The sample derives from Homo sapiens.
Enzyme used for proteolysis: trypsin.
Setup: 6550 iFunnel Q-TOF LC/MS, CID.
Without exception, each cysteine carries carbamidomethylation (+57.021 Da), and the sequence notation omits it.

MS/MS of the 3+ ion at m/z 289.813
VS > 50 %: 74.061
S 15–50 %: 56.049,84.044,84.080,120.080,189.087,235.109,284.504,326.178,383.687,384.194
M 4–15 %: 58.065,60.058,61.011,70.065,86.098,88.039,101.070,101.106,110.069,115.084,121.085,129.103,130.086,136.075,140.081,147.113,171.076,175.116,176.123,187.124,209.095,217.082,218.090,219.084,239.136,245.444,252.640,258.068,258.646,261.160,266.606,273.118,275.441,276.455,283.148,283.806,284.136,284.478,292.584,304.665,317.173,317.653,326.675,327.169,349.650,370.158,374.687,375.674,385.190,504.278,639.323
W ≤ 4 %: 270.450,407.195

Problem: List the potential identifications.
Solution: TDFDKNK (0.98)

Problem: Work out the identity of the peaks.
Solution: y1^2+ 74.061; immonium K-NH3 84.080; immonium D 88.039; immonium F 120.080; y1-H2O 129.103; y1-NH3 130.086; y1 147.113; a2 189.087; b2 217.082; y4^2+ 252.640; y2 261.160; precursor-H2O^3+ 283.806; precursor-NH3^3+ 284.136; y5-H2O^2+ 317.173; y5^2+ 326.178; y6-H2O^2+ 374.687; y6^2+ 383.687; y4 504.278

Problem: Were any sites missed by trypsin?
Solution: 1 found, after K5.

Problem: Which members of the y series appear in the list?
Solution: y1, y2, y4, y5 and y6.